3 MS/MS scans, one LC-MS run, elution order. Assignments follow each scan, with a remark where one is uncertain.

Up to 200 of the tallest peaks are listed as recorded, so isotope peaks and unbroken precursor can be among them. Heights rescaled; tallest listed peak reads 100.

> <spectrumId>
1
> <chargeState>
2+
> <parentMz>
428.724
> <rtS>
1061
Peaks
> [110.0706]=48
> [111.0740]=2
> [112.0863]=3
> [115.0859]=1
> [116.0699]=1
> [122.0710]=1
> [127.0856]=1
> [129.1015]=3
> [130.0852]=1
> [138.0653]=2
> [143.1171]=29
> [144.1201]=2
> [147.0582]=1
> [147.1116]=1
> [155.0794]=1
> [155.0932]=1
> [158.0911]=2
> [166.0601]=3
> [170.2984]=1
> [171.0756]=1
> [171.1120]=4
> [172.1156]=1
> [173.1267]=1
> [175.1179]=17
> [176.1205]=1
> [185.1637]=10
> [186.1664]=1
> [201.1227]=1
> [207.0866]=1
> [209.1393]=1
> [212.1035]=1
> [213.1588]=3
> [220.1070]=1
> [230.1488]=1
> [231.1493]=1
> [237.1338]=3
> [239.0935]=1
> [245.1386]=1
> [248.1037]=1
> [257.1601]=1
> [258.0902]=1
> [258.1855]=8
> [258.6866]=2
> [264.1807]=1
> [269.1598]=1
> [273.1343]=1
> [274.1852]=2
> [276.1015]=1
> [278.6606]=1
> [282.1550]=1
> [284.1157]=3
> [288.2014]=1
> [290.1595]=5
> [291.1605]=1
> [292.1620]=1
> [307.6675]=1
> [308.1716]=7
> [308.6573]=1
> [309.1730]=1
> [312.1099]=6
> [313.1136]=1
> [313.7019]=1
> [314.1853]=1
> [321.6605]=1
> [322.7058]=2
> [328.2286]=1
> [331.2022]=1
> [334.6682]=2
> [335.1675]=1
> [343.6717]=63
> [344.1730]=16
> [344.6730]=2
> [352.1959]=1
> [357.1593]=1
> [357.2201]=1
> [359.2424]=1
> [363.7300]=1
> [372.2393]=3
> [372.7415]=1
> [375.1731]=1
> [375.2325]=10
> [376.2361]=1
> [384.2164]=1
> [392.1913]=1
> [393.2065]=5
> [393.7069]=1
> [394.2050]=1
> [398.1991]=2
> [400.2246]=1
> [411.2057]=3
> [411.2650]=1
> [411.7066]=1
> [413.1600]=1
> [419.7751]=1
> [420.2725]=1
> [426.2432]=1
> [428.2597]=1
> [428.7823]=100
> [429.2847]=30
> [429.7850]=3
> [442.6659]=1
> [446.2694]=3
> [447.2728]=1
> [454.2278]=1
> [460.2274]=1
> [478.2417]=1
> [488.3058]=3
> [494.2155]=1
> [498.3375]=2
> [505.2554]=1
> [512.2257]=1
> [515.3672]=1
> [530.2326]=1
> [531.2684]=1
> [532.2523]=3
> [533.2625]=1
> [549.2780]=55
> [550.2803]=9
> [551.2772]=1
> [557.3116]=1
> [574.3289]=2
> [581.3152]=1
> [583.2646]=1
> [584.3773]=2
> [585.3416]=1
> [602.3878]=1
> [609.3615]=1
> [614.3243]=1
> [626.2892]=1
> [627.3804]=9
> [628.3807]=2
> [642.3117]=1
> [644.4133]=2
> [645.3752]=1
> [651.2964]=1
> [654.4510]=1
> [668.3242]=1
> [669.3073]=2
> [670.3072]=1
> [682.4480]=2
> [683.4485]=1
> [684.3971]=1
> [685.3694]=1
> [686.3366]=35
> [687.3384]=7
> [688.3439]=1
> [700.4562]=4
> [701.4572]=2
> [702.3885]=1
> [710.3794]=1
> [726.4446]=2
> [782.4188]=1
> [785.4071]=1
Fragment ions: 110.0706 (imm H), 111.0740 (imm H 13C), 112.0863 (imm R-NH3), 143.1171 (a2), 144.1201 (a2 13C), 158.0911 (y1-NH3), 171.1120 (b2), 172.1156 (b2 13C), 173.1267 (TV-CO internal), 175.1179 (y1), 176.1205 (y1 13C), 201.1227 (TV internal), 209.1393 (VH-CO internal), 237.1338 (VH internal), 248.1037 (C[+71.0371]T-CO internal), 257.1601 (y2-NH3), 258.0902 (C[+71.0371]T-H2O internal), 274.1852 (y2), 276.1015 (C[+71.0371]T internal), 284.1157 (HC[+71.0371]-CO internal), 290.1595 (b3-H2O), 291.1605 (b3-H2O 13C), 292.1620 (b3-H2O 13C2), 308.1716 (b3), 309.1730 (b3 13C), 312.1099 (HC[+71.0371] internal), 313.1136 (HC[+71.0371] internal 13C), 334.6682 (y5-H2O++), 335.1675 (y5-H2O++ 13C), 343.6717 (y5++), 344.1730 (y5++ 13C), 344.6730 (y5++ 13C2), 357.2201 (y3-H2O), 375.2325 (y3), 376.2361 (y3 13C), 393.2065 (y6++), 393.7069 (y6++ 13C), 394.2050 (y6++ 13C2), 413.1600 (HC[+71.0371]T internal), 512.2257 (VHC[+71.0371]T internal), 531.2684 (y4-H2O), 532.2523 (y4-NH3), 549.2780 (y4), 550.2803 (y4 13C), 583.2646 (b5), 668.3242 (y5-H2O), 669.3073 (y5-NH3), 670.3072 (y5-NH3 13C), 686.3366 (y5), 687.3384 (y5 13C), 688.3439 (y5 13C2), 785.4071 (y6)
What it could be:
* AVHC[+71.0371]TVR - 90%

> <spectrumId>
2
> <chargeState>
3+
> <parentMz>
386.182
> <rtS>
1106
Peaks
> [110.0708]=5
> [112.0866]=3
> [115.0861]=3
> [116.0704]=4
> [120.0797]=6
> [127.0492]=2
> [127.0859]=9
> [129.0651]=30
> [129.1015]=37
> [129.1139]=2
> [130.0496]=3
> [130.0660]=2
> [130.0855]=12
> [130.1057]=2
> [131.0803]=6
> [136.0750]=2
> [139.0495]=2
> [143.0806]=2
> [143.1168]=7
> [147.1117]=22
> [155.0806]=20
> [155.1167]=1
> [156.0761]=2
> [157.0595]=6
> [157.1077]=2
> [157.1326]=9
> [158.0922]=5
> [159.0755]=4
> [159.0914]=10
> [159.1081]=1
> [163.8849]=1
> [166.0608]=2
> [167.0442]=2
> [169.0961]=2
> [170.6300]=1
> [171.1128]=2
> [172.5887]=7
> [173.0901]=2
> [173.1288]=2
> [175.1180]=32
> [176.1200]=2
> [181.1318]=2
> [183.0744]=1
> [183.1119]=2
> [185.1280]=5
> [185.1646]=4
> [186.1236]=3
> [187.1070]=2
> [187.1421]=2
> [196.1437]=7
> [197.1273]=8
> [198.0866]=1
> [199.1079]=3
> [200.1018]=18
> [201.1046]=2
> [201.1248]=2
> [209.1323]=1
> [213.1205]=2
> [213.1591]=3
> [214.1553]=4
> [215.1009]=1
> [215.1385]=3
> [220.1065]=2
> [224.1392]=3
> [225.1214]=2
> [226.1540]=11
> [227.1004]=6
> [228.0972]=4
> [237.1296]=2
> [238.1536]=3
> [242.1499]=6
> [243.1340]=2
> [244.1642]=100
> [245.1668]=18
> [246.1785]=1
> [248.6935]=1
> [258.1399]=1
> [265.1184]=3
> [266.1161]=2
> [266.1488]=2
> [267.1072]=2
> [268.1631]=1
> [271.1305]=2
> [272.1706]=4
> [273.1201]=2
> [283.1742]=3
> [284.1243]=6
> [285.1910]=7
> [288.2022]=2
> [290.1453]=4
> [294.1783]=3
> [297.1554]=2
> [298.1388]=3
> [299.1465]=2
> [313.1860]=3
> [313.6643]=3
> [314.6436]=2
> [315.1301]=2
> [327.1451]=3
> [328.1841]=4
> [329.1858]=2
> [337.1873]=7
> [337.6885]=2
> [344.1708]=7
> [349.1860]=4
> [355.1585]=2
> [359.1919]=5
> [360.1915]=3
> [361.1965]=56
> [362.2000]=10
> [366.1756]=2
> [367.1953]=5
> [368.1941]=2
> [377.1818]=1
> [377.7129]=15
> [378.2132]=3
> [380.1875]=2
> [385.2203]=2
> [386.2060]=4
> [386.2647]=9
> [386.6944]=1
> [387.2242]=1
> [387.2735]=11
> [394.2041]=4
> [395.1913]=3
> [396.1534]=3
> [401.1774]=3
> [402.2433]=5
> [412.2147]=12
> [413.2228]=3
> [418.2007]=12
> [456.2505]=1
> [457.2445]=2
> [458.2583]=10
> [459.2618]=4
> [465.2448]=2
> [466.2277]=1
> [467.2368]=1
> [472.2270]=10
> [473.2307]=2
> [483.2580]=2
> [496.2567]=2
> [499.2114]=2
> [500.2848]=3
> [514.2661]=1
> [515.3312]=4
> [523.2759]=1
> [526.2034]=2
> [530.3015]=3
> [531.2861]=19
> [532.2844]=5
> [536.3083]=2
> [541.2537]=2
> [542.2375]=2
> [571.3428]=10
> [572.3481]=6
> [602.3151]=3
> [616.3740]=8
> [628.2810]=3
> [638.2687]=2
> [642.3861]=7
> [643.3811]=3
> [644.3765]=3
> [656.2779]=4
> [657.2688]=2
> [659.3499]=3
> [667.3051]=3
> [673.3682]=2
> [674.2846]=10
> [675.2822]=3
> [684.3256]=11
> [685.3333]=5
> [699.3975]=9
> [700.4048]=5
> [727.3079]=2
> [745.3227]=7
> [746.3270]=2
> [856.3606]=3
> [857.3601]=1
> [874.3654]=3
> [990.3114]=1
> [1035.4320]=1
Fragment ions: 112.0866 (imm R-NH3), 129.1139 (imm R), 157.1077 (y1-H2O), 158.0922 (y1-NH3), 159.0914 (imm W), 169.0961 (b2-NH3), 172.5887 (y2-NH3++), 173.0901 (y2-NH3++ 13C), 175.1180 (y1), 176.1200 (y1 13C), 186.1236 (b2), 266.1488 (b3-NH3), 271.1305 (y4-H2O++), 283.1742 (b3), 284.1243 (GPE internal), 298.1388 (PEA internal), 344.1708 (y2-NH3), 355.1585 (GPEA internal), 361.1965 (y2), 362.2000 (y2 13C), 394.2041 (b4-H2O), 395.1913 (b4-NH3), 412.2147 (b4), 465.2448 (b5-H2O), 466.2277 (b5-NH3), 472.2270 (y3), 473.2307 (y3 13C), 483.2580 (b5), 541.2537 (y4-H2O), 542.2375 (y4-NH3), 656.2779 (y5-H2O), 667.3051 (b7-H2O), 674.2846 (y5), 675.2822 (y5 13C), 727.3079 (y6-H2O), 745.3227 (y6), 746.3270 (y6 13C), 856.3606 (y7-H2O), 857.3601 (y7-H2O 13C), 874.3654 (y7)
What it could be:
* KGPEADSE[Dehydrated]WR - 40%
* KGPEADS[Dehydrated]EWR - 25%
* KGPEAD[Dehydrated]SEWR - 25%

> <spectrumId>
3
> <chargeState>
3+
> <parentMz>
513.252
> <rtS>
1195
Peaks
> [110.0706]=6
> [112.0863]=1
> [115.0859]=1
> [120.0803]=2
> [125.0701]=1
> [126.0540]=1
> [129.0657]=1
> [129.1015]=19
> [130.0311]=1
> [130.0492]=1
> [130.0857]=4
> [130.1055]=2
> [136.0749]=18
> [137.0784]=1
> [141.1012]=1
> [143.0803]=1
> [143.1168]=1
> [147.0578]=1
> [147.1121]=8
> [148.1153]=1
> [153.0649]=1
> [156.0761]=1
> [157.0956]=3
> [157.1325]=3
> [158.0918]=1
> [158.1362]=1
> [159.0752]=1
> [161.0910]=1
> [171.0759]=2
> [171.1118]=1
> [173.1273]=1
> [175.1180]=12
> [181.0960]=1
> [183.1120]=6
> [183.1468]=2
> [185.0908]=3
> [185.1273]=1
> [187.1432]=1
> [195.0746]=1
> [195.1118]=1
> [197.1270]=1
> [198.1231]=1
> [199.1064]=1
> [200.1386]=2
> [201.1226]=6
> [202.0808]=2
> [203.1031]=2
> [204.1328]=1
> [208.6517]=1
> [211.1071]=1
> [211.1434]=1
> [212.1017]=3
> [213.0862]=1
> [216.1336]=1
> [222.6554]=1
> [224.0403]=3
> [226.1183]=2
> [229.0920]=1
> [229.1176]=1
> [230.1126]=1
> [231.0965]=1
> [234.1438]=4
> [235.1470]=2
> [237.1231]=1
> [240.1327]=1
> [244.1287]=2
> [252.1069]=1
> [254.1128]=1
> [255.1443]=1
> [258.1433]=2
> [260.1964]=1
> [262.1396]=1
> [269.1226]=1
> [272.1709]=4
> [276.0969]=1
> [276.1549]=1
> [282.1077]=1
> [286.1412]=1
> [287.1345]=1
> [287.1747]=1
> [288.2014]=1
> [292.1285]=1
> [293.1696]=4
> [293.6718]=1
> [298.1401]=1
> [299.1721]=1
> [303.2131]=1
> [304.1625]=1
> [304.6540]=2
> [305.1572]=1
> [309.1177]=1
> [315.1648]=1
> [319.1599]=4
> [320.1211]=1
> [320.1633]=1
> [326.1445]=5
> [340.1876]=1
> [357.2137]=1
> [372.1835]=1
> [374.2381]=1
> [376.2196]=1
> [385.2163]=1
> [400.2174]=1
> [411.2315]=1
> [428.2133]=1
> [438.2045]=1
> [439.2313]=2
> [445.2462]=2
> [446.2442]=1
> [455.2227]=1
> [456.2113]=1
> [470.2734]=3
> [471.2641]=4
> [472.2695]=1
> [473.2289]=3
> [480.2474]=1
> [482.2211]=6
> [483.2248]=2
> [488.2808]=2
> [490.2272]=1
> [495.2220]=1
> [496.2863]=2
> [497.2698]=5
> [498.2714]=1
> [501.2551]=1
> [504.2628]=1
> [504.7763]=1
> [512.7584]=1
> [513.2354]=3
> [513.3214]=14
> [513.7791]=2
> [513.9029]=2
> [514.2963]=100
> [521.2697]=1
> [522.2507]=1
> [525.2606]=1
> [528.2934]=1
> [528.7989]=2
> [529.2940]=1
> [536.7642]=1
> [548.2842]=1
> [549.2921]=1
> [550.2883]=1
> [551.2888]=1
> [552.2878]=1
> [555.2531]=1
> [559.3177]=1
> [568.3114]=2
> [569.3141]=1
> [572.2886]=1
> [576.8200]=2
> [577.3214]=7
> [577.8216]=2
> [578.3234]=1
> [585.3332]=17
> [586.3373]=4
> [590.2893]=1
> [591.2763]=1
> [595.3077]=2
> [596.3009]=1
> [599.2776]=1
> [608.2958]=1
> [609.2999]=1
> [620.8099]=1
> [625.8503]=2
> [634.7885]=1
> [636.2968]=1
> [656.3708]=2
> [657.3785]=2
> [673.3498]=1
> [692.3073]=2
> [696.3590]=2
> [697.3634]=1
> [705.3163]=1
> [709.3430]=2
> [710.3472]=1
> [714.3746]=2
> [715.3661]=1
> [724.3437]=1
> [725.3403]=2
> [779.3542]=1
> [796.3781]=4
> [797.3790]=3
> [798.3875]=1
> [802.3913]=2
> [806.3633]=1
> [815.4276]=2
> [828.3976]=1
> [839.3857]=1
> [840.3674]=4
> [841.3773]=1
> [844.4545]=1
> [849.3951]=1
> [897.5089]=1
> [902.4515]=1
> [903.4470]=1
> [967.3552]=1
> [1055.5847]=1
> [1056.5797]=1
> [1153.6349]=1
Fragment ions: 129.1015 (y1-H2O), 130.0857 (y1-NH3), 136.0749 (imm Y), 137.0784 (imm Y 13C), 147.1121 (y1), 148.1153 (y1 13C), 216.1336 (a2), 226.1183 (b2-H2O), 237.1231 (b4++), 244.1287 (b2), 260.1964 (y2), 293.1696 (y5++), 293.6718 (y5++ 13C), 326.1445 (PNN internal), 357.2137 (y3-NH3), 372.1835 (b3), 374.2381 (y3), 439.2313 (PNNL internal), 455.2227 (b4-H2O), 456.2113 (b4-NH3), 470.2734 (y4-H2O), 473.2289 (b4), 488.2808 (y4), 521.2697 (KQTY internal), 568.3114 (y5-NH3), 569.3141 (y5-NH3 13C), 585.3332 (y5), 586.3373 (y5 13C), 636.2968 (b5), 696.3590 (y6-H2O), 697.3634 (y6-H2O 13C), 705.3163 (b6-H2O), 714.3746 (y6), 806.3633 (b7-H2O), 815.4276 (y7), 902.4515 (y8), 903.4470 (y8 13C)
What it could be:
* N[Deamidated]KQTYSTEPNNLK - 95%

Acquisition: Taxon: Homo sapiens. The sample: strain: A549; material: cell lysate immunoprecipitate; extract: anti-FLAG immunoprecipitation. Digestion protease: trypsin. Instrument and fragmentation method: Orbitrap Exploris 480, HCD.